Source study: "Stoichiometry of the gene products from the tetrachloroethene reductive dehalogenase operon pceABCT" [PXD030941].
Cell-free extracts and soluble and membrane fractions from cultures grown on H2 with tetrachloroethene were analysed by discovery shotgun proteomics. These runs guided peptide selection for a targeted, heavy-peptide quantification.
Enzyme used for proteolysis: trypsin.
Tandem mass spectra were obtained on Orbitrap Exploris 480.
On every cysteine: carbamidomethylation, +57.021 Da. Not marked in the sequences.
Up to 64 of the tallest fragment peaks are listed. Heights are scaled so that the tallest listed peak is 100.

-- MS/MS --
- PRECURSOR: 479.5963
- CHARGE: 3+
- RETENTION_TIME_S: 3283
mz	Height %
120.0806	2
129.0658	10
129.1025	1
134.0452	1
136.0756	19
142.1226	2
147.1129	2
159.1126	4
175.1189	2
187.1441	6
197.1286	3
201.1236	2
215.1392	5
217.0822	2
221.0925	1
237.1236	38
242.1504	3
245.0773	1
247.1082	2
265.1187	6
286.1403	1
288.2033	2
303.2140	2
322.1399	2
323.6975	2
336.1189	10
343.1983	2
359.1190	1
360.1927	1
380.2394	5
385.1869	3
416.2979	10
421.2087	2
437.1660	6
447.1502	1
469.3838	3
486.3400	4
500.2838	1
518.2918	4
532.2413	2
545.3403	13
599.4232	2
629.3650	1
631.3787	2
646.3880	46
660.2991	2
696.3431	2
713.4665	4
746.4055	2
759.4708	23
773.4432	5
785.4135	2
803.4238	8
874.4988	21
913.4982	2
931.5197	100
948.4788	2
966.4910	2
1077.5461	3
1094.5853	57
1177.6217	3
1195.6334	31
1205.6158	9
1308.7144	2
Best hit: GALTYGDITELRK, probability 99%
Modifications: none | Molecular formula: C63H105N17O21 | Cleavages seen: 11 of 12
Fragment annotation:
931.52 → y8
1094.59 → y9
646.39 → y5
237.12 → int. TY-CO
1195.63 → y10
759.47 → y6
874.50 → y7
136.08 → immonium Y
545.34 → y4
336.12 → int. YGD
416.30 → y3
129.07 → b2
265.12 → int. TY
187.14 → int. LT-CO
437.17 → int. TYGD
215.14 → int. LT
380.24 → y6++
242.15 → b3
197.13 → int. LT-H2O
1177.62 → y10-H2O
303.21 → y2
247.11 → int. TY-H2O
343.20 → b4
1308.71 → y11
147.11 → y1
322.14 → int. TYG
323.70 → y5++
660.30 → b7-H2O
221.09 → int. YG
500.28 → int. TELR
286.14 → int. GDI
129.10 → y1-H2O
629.37 → y5-NH3